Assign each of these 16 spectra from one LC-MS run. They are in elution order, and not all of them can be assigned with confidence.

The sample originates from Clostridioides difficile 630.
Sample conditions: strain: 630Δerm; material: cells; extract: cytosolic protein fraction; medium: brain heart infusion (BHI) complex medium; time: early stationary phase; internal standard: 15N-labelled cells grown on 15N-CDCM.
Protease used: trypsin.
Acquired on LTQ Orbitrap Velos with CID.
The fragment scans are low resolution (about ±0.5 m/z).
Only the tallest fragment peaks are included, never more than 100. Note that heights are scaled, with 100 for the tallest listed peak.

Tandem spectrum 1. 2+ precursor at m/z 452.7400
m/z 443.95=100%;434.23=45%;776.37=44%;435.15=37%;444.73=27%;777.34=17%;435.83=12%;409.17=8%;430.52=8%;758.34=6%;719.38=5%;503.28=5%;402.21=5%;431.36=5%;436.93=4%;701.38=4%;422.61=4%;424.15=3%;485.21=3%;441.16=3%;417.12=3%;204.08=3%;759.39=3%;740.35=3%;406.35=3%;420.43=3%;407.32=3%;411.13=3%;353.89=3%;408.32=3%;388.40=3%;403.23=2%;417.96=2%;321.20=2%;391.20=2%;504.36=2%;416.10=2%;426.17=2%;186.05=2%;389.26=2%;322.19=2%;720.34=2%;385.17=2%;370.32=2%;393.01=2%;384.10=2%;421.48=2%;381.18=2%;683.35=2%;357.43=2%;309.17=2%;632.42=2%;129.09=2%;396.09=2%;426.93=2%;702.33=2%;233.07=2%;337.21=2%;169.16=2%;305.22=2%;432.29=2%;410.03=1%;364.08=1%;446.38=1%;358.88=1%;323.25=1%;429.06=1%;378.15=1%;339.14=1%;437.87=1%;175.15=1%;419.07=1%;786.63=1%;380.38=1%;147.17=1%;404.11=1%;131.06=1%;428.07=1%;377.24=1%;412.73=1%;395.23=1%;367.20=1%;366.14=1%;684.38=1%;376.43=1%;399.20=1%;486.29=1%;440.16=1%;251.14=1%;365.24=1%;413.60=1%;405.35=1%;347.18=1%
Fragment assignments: y2 at 204.08; y7 at 719.38; y8 at 776.37; b8-H2O at 740.35; parent-H2O^2 at 443.95; y7+i at 720.34; y8+i at 777.34
Likeliest peptide: KGSETPTGK [very strong, 98%]

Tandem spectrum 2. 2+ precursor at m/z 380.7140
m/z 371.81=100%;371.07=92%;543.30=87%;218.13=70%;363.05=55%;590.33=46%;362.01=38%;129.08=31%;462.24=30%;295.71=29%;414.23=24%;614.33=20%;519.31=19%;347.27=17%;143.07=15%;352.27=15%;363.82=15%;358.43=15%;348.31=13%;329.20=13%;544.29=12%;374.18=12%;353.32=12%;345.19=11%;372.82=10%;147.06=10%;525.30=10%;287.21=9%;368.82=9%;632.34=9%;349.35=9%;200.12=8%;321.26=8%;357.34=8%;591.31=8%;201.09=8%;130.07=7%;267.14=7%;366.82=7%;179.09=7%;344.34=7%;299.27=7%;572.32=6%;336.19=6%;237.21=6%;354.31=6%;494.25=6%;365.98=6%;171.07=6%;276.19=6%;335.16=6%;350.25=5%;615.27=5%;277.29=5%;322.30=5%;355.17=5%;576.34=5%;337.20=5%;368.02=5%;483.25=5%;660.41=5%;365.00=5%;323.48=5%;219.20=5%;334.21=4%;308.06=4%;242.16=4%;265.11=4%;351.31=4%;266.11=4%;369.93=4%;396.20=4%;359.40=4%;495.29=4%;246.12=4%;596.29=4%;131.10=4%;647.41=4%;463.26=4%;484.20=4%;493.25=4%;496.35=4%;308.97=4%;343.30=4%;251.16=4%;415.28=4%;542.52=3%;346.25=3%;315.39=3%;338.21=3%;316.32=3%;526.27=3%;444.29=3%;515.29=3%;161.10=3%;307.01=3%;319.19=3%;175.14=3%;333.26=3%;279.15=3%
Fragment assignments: y1 at 147.06; y2 at 218.13; y3 at 347.27; y4 at 462.24; y5 at 590.33; y5^2 at 295.71; y6^2 at 352.27; b2 at 171.07; b3 at 299.27; b4 at 414.23; b5 at 543.30; b6 at 614.33; y1-H2O at 129.08; y2-H2O at 200.12; y3-H2O at 329.20; y5-H2O at 572.32; b4-H2O at 396.20; b5-H2O at 525.30; b6-H2O at 596.29; a2 at 143.07; parent-H2O^2 at 371.81; b4+i at 415.28; y4+i at 463.26; b5+i at 544.29; y5+i at 591.31; b6+i at 615.27
Likeliest peptide: GLKDEAK [strong, 90%]

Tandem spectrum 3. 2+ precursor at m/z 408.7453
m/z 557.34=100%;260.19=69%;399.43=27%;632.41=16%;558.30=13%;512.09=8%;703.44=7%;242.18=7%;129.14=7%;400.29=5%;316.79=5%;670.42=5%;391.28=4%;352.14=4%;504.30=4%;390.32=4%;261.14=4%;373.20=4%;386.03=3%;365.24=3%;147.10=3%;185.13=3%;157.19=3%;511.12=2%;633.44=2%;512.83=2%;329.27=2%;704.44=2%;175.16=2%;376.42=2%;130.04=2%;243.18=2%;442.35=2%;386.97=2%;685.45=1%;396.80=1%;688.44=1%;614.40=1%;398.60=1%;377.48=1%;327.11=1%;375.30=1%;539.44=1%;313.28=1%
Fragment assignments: y1 at 147.10; y2 at 260.19; y4 at 504.30; y5 at 632.41; y5^2 at 316.79; y6 at 703.44; y6^2 at 352.14; b2 at 185.13; b5 at 557.34; b6 at 670.42; y1-H2O at 129.14; y2-H2O at 242.18; a2 at 157.19; parent-H2O^2 at 399.43; b5+i at 558.30; y5+i at 633.44; y6+i at 704.44
Likeliest peptide: IAKEDLK [strong, 90%]

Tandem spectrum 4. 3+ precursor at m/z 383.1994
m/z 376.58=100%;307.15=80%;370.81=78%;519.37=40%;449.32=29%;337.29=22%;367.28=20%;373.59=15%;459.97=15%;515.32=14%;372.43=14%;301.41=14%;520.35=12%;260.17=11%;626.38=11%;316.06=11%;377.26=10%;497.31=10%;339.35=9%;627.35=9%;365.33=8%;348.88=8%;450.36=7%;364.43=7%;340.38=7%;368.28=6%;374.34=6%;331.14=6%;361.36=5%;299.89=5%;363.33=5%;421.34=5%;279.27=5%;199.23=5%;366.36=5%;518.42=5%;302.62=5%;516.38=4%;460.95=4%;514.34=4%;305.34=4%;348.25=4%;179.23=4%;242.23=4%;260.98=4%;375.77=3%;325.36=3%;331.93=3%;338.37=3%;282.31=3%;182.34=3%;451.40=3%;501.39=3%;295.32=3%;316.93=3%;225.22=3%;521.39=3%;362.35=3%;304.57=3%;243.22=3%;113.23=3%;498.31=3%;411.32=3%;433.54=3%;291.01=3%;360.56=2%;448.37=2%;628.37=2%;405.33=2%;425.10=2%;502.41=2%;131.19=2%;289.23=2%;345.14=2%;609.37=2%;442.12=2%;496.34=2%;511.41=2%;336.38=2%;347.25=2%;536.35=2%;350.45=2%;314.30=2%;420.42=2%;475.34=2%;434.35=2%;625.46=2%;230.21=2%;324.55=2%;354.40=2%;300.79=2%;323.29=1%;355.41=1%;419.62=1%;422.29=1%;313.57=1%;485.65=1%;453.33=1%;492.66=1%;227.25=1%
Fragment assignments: -
Likeliest peptide: unidentified

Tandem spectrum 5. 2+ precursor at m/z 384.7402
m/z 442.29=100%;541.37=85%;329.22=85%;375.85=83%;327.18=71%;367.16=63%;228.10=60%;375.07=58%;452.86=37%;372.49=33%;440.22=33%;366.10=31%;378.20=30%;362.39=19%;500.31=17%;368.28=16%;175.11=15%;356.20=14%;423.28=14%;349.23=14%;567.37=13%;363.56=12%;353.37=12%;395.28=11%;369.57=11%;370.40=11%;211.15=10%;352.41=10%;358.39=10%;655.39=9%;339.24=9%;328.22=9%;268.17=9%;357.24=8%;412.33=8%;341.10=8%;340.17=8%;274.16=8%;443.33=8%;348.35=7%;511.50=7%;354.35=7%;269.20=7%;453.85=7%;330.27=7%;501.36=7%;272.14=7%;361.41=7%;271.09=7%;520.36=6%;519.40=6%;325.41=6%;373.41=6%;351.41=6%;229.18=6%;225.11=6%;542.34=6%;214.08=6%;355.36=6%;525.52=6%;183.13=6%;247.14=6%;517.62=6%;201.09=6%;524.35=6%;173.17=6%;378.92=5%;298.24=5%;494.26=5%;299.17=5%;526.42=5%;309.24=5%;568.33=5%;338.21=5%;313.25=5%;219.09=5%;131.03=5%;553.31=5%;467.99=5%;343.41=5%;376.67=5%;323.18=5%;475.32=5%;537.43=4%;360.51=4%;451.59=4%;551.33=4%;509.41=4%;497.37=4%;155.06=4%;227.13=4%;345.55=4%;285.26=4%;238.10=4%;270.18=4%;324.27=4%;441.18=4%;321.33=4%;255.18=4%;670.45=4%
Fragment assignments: y1 at 175.11; y2 at 272.14; y3 at 329.22; y4 at 442.29; y5 at 541.37; y6 at 655.39; b2 at 228.10; b3 at 327.18; b4 at 440.22; b5 at 497.37; y2-NH3 at 255.18; y5-NH3 at 524.35; b2-NH3 at 211.15; b3-H2O at 309.24; b4-NH3 at 423.28; parent-H2O^2 at 375.85; b4+i at 441.18; y4+i at 443.33; y5+i at 542.34
Likeliest peptide: LNVIGPR [very strong, 99%]

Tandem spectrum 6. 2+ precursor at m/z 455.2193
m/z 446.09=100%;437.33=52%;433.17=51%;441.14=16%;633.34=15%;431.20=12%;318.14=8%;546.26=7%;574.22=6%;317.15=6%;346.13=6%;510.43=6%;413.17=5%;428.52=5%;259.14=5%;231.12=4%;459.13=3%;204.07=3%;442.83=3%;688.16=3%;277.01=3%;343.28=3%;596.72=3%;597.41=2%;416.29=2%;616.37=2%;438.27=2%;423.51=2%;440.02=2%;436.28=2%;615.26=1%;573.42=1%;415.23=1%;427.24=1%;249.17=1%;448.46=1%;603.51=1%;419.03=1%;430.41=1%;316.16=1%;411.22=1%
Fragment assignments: y2 at 204.07; y3 at 318.14; y4 at 433.17; y5 at 546.26; y6 at 633.34; y6^2 at 317.15; b2 at 277.01; b2-H2O at 259.14; b3-H2O at 346.13; b4-H2O at 459.13; b5-H2O at 574.22; b6-H2O at 688.16; parent-H2O^2 at 446.09
Likeliest peptide: EFSLDNGK [strong, 95%]

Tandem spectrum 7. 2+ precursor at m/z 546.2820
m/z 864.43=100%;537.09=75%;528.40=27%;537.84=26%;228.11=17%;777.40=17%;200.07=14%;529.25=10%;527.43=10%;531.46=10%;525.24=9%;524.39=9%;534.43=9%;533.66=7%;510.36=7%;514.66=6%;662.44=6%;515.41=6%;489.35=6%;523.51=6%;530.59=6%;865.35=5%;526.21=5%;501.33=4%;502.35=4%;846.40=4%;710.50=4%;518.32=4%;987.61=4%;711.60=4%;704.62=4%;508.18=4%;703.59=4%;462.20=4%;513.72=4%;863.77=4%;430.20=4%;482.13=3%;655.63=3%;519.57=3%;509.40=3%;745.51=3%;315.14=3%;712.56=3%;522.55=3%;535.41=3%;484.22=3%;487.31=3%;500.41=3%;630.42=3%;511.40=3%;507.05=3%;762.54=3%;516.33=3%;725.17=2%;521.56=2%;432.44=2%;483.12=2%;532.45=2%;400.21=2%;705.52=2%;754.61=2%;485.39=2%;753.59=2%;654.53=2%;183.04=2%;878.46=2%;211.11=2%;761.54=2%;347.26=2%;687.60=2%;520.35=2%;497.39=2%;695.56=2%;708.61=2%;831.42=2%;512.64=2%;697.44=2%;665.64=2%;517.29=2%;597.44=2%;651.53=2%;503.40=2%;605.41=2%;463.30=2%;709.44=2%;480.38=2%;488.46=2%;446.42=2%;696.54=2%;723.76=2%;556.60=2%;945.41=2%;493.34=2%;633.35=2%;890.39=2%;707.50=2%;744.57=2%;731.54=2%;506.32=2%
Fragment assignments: y3 at 347.26; y4 at 462.20; y6 at 662.44; y7 at 777.40; y8 at 864.43; b2 at 228.11; b3 at 315.14; b4 at 430.20; b6 at 630.42; y8-H2O at 846.40; b2-NH3 at 211.11; b5-H2O at 525.24; a2 at 200.07; parent-H2O^2 at 537.09; y8+i at 865.35
Likeliest peptide: NLSDISDLSK [very strong, 99%]

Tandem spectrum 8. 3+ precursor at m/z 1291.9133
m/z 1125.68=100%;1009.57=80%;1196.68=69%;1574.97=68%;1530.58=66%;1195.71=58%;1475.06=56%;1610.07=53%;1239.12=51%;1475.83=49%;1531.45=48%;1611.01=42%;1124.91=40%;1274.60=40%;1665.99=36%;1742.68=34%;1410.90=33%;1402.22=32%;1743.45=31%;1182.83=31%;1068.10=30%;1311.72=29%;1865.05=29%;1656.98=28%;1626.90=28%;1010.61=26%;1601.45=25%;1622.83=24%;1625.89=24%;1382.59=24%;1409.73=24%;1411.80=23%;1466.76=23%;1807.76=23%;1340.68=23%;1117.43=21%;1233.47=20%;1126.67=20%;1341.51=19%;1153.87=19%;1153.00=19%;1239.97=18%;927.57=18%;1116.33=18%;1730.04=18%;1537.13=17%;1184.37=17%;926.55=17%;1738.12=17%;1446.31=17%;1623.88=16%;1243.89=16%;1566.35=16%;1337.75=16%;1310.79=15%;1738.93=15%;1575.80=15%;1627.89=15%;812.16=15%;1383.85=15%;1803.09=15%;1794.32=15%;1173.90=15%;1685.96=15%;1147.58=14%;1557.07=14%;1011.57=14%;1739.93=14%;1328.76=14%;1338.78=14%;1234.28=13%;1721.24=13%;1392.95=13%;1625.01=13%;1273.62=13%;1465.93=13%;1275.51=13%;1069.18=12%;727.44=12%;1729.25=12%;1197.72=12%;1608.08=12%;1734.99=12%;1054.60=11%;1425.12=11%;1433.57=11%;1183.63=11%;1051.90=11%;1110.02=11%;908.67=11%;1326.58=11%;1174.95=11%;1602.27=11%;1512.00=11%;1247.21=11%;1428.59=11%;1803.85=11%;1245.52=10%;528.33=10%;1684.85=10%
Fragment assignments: y8 at 1009.57; y10 at 1195.71; y11 at 1310.79; y12 at 1409.73; y14 at 1622.83; y14^2 at 812.16; y19^2 at 1068.10; y21^2 at 1182.83; y25^2 at 1410.90; y26^2 at 1446.31; y27^2 at 1475.06; y30^2 at 1610.07; b5 at 528.33; b7 at 727.44; b9 at 926.55; b11 at 1054.60; b13 at 1311.72; b14 at 1382.59; b16 at 1625.89; b24^2 at 1233.47; b28^2 at 1433.57; b32^2 at 1684.85; b33^2 at 1742.68; y20^2 or y9 at 1124.91; y32^2 or y15 at 1738.12; y8+i at 1010.61; y14+i at 1623.88
Likeliest peptide: AAQEQQAAQGAEQAQDNGPKDDNVVDADFKEVDEDK [very strong, 99%]

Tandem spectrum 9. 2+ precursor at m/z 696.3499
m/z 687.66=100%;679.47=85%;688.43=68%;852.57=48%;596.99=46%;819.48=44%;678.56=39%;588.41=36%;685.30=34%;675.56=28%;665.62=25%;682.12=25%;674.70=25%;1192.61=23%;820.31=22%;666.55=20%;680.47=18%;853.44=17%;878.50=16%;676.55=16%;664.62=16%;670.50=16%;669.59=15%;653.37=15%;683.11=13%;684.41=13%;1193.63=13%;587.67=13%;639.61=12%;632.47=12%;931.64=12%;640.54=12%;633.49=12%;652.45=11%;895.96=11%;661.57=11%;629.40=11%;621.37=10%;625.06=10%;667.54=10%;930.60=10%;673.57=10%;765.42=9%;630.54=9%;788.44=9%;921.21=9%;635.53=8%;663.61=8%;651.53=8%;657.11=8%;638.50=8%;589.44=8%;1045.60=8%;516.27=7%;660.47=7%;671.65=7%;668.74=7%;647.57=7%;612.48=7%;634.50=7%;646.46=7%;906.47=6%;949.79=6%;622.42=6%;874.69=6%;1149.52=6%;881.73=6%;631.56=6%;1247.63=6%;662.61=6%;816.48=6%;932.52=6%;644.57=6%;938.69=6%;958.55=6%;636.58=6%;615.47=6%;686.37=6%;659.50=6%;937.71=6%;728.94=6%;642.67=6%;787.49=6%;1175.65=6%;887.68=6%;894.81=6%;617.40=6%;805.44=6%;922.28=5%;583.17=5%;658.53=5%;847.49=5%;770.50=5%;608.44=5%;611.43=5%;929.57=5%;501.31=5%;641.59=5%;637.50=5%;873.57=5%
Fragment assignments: -
Likeliest peptide: no confident match

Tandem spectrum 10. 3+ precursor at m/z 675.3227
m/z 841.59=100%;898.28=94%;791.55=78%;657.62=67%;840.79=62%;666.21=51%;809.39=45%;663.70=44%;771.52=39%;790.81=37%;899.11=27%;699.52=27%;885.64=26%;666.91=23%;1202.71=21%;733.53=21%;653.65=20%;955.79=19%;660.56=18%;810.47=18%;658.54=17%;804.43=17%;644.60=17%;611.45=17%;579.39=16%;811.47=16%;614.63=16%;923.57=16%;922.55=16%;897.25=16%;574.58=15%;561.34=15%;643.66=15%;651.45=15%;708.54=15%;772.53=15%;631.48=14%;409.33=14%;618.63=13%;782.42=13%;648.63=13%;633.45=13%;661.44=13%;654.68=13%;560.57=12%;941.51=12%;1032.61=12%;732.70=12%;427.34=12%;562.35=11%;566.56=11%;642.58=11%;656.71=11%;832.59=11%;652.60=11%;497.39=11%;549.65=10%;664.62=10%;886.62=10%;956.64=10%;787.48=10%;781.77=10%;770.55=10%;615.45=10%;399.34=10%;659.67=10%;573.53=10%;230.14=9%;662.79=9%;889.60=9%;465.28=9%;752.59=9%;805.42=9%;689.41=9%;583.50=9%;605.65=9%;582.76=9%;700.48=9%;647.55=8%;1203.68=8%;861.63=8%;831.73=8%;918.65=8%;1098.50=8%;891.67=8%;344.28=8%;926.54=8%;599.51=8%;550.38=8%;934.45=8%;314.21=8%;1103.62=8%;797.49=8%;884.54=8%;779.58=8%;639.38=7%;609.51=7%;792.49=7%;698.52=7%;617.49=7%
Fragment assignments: -
Likeliest peptide: no peptide assigned

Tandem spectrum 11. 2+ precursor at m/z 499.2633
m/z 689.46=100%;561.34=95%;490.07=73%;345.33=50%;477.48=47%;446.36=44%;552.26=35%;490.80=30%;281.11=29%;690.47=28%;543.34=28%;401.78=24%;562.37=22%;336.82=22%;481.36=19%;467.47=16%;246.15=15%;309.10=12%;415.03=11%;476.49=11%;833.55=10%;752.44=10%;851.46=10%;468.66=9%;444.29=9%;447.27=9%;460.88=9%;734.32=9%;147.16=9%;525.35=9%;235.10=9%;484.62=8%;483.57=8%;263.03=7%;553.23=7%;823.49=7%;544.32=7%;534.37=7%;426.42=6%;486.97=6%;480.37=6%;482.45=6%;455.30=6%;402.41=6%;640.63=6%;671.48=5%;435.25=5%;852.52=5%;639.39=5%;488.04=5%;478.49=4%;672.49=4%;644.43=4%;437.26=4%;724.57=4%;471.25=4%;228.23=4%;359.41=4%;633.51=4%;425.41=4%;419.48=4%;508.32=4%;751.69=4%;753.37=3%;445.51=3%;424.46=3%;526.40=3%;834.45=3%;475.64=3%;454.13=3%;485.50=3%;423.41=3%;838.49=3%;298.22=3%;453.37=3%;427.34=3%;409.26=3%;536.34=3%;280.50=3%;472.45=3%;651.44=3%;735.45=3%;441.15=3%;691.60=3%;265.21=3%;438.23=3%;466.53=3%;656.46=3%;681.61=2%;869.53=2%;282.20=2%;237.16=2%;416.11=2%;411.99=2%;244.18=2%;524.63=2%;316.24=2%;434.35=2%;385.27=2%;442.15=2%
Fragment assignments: -
Likeliest peptide: no reliable match

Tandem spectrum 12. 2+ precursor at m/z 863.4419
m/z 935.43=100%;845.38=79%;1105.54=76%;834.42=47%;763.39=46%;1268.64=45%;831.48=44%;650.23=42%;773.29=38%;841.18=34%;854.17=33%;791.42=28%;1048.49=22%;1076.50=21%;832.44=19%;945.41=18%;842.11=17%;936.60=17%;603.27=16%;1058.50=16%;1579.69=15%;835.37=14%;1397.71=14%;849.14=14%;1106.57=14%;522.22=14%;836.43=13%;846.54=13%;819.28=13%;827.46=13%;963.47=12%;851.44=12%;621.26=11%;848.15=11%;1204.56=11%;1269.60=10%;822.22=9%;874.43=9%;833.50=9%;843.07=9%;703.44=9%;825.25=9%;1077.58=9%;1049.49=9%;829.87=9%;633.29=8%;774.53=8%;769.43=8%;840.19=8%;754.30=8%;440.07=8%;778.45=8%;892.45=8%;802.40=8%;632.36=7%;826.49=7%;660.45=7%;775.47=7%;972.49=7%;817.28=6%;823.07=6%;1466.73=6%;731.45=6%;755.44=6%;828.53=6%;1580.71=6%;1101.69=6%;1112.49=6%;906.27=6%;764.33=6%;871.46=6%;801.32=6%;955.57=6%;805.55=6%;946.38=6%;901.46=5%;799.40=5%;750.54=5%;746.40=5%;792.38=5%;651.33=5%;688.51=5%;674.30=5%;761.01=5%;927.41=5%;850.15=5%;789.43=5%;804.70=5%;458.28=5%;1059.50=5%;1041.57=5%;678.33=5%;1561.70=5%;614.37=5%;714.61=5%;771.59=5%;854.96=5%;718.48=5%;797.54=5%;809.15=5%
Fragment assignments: y4 at 522.22; y5 at 650.23; y6 at 763.39; y7 at 834.42; y8 at 935.43; y9 at 1048.49; y10 at 1105.54; y11 at 1268.64; y12 at 1397.71; y14^2 at 778.45; b5 at 458.28; b6 at 621.26; b7 at 678.33; b8 at 791.42; b9 at 892.45; b10 at 963.47; b11 at 1076.50; b12 at 1204.56; b14 at 1466.73; b15 at 1579.69; y5-H2O at 632.36; y5-NH3 at 633.29; y6-NH3 at 746.40; y7-NH3 at 817.28; b6-H2O at 603.27; b8-H2O at 773.29; b9-H2O at 874.43; b10-H2O at 945.41; b11-H2O at 1058.50; b15-H2O at 1561.70; parent-H2O^2 at 854.17; y5+i at 651.33; y6+i at 764.33; b8+i at 792.38; y7+i at 835.37; y8+i at 936.60; b10-H2O+i at 946.38; y9+i at 1049.49; b11-H2O+i at 1059.50; b11+i at 1077.58; y10+i at 1106.57; y11+i at 1269.60; b15+i at 1580.71
Likeliest peptide: VAGTEYGITAIQM[Oxidation]DIK [very strong, 99%]

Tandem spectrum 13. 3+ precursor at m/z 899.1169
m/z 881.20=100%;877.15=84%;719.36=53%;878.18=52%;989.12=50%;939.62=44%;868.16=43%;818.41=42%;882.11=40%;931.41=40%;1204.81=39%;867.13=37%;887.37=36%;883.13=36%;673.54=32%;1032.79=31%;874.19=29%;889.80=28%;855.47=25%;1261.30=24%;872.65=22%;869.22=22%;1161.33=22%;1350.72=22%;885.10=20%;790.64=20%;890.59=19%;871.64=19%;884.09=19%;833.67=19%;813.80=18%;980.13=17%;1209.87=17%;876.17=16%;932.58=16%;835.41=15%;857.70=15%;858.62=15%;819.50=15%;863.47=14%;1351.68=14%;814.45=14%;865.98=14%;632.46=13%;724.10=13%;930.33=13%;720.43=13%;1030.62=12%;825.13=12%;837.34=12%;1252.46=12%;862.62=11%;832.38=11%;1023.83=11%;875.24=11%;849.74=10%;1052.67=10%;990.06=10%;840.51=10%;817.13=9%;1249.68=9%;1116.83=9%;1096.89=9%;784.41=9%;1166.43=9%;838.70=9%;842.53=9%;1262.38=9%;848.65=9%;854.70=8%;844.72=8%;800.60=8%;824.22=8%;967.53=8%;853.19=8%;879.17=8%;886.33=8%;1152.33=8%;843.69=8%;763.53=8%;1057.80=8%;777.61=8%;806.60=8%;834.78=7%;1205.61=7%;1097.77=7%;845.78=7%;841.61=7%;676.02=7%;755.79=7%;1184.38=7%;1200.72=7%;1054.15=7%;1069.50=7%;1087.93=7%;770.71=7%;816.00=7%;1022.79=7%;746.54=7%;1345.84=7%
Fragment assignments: y5 at 632.46; y6 at 719.36; y7 at 818.41; y8 at 931.41; y9 at 1030.62; y12 at 1345.84; y12^2 at 673.54; y13^2 at 724.10; y20^2 at 1116.83; y22^2 at 1209.87; b7 at 763.53; b11 at 1249.68; b12 at 1350.72; b12^2 at 676.02; b15^2 at 833.67; b17^2 at 939.62; b18^2 at 989.12; b19^2 at 1032.79; b21^2 at 1161.33; b22^2 at 1204.81; b23^2 at 1261.30; y6+i at 720.43; y7+i at 819.50; y8+i at 932.58; b12+i at 1351.68
Likeliest peptide: NYSVEGLKNEDTPAM[Oxidation]VLVSEQSIR [very strong, 99%]

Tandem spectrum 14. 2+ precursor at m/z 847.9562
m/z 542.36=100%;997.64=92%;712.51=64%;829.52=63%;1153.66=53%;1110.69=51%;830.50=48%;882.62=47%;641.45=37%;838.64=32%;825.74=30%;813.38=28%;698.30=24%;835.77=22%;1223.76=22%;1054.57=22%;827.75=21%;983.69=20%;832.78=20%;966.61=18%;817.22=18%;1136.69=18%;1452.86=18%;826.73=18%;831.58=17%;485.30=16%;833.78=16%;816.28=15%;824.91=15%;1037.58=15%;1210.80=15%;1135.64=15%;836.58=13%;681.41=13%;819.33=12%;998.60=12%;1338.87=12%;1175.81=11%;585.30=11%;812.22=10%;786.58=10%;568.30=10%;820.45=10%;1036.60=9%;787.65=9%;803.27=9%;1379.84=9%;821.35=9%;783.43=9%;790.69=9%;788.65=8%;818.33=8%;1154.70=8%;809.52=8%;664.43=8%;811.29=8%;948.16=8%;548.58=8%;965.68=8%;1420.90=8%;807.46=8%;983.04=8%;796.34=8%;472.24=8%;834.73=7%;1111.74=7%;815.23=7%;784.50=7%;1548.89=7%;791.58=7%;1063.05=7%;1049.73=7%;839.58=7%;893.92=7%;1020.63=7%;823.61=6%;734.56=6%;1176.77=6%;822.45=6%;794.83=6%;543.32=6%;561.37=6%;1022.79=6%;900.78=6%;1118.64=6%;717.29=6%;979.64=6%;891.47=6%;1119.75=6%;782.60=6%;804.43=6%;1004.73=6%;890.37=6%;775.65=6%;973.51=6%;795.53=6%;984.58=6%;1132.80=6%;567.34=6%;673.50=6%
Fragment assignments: y5 at 485.30; y6 at 542.36; y7 at 641.45; y8 at 712.51; y10 at 882.62; y11 at 997.64; y12 at 1110.69; y13 at 1223.76; y14 at 1338.87; y15 at 1452.86; b4 at 472.24; b5 at 585.30; b6 at 698.30; b7 at 813.38; b10 at 1054.57; b11 at 1153.66; b12 at 1210.80; b14 at 1420.90; b16 at 1548.89; y11-H2O at 979.64; b5-H2O at 567.34; b5-NH3 at 568.30; b6-NH3 at 681.41; b7-H2O at 795.53; b7-NH3 at 796.34; b10-H2O at 1036.60; b10-NH3 at 1037.58; b11-H2O at 1135.64; b11-NH3 at 1136.69; parent-H2O^2 at 838.64; y6+i at 543.32; y11+i at 998.60; y12+i at 1111.74; b11+i at 1154.70
Likeliest peptide: NQNDLIDGLAVGPLGAK [very strong, 99%]

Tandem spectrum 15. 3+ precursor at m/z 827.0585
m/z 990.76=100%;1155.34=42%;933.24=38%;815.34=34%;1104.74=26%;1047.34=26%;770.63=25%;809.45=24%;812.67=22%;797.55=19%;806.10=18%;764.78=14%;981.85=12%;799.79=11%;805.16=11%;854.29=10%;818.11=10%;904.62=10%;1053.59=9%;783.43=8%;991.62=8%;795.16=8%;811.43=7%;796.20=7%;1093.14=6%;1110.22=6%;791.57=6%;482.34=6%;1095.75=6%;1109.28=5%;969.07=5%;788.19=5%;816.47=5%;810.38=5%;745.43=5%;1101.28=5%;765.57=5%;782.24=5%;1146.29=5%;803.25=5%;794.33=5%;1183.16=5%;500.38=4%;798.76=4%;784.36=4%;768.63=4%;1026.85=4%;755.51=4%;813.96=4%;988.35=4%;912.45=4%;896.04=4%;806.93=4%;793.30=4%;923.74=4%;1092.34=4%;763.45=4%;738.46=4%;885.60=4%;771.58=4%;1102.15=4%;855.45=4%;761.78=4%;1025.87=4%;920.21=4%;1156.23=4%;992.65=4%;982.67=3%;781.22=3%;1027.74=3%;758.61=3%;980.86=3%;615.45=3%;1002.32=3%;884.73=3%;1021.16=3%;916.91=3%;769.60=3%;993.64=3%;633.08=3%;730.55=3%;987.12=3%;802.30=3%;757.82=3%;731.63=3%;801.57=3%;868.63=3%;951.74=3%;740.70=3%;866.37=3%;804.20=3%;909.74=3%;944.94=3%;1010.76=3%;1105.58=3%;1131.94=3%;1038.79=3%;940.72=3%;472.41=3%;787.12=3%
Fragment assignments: y13^2 at 797.55; y14^2 at 854.29; y15^2 at 904.62; y16^2 at 933.24; y17^2 at 990.76; y18^2 at 1047.34; y19^2 at 1104.74; y20^2 at 1155.34; y20^3 at 770.63
Likeliest peptide: GITDIDGTINFDEYSDSVFDKK [moderate, 75%]; alternatively something else [very weak, 25%]

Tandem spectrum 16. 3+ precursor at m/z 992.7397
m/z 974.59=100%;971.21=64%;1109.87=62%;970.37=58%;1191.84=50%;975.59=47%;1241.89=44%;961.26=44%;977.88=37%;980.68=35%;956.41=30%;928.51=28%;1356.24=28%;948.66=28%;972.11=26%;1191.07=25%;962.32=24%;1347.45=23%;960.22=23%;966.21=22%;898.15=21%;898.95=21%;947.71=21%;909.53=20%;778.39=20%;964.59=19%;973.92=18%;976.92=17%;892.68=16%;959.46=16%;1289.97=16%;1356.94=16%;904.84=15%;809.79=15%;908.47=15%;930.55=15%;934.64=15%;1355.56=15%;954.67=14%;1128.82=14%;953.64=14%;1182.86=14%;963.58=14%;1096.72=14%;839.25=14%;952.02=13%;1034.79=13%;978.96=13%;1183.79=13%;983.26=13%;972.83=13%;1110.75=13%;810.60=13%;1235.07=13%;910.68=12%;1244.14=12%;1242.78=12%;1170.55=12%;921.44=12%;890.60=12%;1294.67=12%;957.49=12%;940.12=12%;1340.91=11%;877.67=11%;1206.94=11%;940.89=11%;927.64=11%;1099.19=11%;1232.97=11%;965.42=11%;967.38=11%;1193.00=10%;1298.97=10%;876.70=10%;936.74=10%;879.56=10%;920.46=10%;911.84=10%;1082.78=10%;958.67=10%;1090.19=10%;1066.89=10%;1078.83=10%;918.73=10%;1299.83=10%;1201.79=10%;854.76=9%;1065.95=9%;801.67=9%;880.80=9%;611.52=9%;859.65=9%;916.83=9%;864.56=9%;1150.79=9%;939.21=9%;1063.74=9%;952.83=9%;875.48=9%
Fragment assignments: -
Likeliest peptide: unidentified